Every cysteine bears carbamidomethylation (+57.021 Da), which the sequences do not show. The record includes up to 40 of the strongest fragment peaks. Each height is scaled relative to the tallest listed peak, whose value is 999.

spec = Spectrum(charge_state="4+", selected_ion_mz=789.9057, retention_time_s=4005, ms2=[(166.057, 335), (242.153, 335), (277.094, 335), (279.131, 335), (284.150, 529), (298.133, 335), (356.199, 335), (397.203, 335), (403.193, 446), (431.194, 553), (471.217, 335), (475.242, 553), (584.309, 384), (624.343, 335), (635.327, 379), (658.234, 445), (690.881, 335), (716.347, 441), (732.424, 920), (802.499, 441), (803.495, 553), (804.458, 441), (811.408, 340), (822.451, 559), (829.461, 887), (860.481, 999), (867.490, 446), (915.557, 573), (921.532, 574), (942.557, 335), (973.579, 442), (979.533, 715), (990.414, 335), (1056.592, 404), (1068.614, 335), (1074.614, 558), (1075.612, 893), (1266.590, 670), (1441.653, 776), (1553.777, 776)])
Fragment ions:
| m/z | ion |
|---|---|
| 860.481 | y8 |
| 732.424 | y7 |
| 1074.614 | y10 |
| 431.194 | int PADF |
| 1056.592 | y10-18 |
| 397.203 | int DIPA |
Plausible peptides:
1. SSIYGRPGACYIDIPADFVTLQANVTSIK	low, 60%
2. other	low, 40%
Measured neutral mass: 3155.594 Da

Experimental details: The enzyme used for digestion was trypsin.